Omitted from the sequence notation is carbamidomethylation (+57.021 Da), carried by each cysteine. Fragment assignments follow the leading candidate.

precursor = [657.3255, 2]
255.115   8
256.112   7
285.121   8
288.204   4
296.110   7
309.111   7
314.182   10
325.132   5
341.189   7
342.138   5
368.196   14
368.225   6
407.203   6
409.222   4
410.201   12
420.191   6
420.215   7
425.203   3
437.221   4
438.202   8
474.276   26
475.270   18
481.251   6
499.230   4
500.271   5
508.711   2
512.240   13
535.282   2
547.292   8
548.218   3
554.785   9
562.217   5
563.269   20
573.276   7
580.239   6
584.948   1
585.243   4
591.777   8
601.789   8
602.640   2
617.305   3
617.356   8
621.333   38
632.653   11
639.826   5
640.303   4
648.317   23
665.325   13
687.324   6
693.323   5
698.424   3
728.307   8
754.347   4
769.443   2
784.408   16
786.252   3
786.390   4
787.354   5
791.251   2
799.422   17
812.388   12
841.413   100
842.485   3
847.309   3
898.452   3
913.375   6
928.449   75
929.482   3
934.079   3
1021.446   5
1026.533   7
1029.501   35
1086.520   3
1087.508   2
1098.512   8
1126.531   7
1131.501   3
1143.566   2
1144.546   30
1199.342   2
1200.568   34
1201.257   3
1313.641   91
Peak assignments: 288.204: y2, 474.276: y4, 621.333: y5, 784.408: y6, 841.413: y7, 928.449: y8, 1029.501: y9, 1086.520: y10, 1143.566: y11, 1200.568: y12, 693.323: b8, 1126.531: y11-17, 563.269: y11-18^2+, 591.777: y12-18^2+, 368.196: b5-18, 512.240: b7-18, 665.325: a8, 648.317: precursor-18^2+
First choice: IGGGTSGYFGELR (firm, 99%)
PTMs: none
Molecular formula: C58H88N16O19
Monoisotopic mass: 1312.6412 Da
Error: -3.6 ppm
Backbone bonds with an ion: 10 of 12
Source protein: Ribonucleoside-diphosphate reductase, alpha chain (BKM63_19655, A0A1J7BNB6)
Position in protein: 121-133
Stretches of unproven order: G10-E11, L12-R13

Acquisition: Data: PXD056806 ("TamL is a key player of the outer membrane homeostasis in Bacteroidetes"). The biological source of the sample is Flavobacterium johnsoniae. The sample: medium: CYE medium. Protease for the digest: trypsin. The mass spectrometer was timsTOF Pro.